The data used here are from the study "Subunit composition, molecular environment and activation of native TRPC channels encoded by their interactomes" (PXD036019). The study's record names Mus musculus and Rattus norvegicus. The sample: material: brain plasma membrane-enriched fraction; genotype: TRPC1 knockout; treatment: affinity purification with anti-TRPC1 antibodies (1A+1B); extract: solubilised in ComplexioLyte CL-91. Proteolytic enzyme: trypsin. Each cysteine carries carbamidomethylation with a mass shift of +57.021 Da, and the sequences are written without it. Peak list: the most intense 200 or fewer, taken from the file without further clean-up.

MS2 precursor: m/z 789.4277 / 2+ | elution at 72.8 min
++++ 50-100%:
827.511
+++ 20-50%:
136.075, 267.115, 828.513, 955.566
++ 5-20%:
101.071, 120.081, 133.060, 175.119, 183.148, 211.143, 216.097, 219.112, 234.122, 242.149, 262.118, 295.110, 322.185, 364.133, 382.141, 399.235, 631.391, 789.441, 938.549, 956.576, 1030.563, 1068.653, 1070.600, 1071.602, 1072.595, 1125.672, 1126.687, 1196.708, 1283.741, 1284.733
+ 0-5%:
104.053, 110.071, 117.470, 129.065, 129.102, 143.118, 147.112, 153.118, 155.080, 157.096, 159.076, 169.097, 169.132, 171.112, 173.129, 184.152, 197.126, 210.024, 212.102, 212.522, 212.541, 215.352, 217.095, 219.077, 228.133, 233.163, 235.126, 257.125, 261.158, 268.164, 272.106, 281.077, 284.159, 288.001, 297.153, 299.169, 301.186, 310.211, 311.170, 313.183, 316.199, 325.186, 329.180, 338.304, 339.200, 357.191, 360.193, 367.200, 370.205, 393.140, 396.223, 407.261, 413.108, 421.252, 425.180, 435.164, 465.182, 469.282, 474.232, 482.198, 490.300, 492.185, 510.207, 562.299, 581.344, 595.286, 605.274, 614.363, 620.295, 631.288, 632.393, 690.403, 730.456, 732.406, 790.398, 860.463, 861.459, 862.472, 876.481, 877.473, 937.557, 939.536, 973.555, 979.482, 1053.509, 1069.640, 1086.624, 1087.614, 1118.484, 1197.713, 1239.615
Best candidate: YMSAGLQPVPIVFR [very strong, 99%]
Mods: none
Monoisotopic mass: 1576.8436 Da
Precursor error: -1.7 ppm
Intensity explained: 67%
Bond coverage: 11 of 13
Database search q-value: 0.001
Specificity: one end was not made by the enzyme
Marked peaks:
y7	827.511
y7+i	828.513
y8	955.566
immonium Y	136.075
a2	267.115
y5	631.391
y10	1125.672
y12	1283.741
y10+i	1126.687
b2	295.110
y8-NH3	938.549
y8+i	956.576
int. PI-CO	183.148
immonium F	120.081
b3-H2O	364.133
y1	175.119
immonium Q	101.071
y12+i	1284.733
y11	1196.708
y9	1068.653
int. SAG	216.097
b3	382.141
int. PI	211.143
y2	322.185
int. LQ	242.149
int. AG	129.065
int. SAGL	329.180
y5+i	632.393
y11+i	1197.713
int. AGLQ	370.205
int. GL	171.112
y3	421.252
y5-NH3	614.363
int. VPI	310.211
int. GLQ	299.169
y9+i	1069.640
int. GL-CO	143.118
int. QPV	325.186
int. PV-CO	169.132
int. PV	197.126
immonium M	104.053
int. PVPI	407.261
b4-H2O	435.164
y6	730.456
int. MS	219.077
int. PI-CO+i	184.152
int. SA	159.076
b6-H2O	605.274
y8-NH3+i	939.536
b5-H2O	492.185
int. LQP	339.200
int. GLQP	396.223